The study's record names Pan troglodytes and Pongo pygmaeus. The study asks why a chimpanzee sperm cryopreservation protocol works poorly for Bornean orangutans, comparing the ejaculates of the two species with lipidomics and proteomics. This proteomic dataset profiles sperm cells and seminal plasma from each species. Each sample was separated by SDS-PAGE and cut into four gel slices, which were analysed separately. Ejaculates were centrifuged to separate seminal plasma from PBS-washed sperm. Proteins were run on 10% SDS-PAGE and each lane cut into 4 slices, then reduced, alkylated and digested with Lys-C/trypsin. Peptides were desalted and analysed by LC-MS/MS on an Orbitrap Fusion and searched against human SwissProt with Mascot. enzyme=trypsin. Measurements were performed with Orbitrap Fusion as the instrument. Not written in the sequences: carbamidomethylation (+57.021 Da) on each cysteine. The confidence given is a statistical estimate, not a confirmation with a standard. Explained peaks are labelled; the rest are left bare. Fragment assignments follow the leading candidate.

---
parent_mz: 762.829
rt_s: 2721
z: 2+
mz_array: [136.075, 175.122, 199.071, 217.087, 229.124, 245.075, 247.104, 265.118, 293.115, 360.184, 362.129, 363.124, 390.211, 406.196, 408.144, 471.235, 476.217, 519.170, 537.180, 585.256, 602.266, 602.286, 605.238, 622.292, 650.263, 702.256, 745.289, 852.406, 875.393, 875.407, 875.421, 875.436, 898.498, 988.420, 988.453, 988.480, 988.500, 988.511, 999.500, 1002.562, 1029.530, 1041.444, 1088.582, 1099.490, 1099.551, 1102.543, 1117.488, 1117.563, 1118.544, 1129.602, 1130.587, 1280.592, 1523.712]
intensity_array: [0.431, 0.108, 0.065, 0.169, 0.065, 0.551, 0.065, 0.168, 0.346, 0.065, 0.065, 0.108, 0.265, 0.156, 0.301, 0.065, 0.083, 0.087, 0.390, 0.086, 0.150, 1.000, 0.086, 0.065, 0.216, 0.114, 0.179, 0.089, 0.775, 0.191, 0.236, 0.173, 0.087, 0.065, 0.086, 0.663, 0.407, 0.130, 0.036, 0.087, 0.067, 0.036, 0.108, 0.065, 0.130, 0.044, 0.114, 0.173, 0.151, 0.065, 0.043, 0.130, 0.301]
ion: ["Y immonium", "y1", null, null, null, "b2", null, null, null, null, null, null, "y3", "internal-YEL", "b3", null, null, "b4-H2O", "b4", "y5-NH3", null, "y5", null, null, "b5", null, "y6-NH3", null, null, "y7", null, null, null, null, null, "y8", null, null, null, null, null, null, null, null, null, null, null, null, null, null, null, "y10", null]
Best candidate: DEYELLCPDNTR
Confidence: near certain
Elemental formula: C63H97N17O25S
Monoisotopic mass: 1523.6562 Da
Matched intensity: 48%
Neutral mass: 1523.643 Da